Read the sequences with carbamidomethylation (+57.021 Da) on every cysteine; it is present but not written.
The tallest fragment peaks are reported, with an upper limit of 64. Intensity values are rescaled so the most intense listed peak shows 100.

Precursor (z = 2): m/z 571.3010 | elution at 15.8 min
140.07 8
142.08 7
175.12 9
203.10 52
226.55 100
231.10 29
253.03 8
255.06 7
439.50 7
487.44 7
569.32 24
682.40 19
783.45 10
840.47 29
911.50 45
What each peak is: 175.12 y(1), 569.32 y(5), 682.40 y(6), 783.45 y(7), 840.47 y(8), 911.50 y(9), 231.10 b(2), 203.10 a(2)
Proposed peptides: {"TEAGTITGHVR": 0.99}
Modifications: none
Molecular formula: C47H80N16O17
Mass error: -1.1 ppm
Intensity explained: 60%
Bond coverage: 6 of 10
Measured neutral mass: 1140.587 Da
Residues the ladder does not order: T1-E2, T7-V10

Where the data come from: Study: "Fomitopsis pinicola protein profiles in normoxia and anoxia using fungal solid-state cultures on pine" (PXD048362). Sample organism: Fomitopsis pinicola. The protease used was trypsin. Instrument | Orbitrap Exploris 480.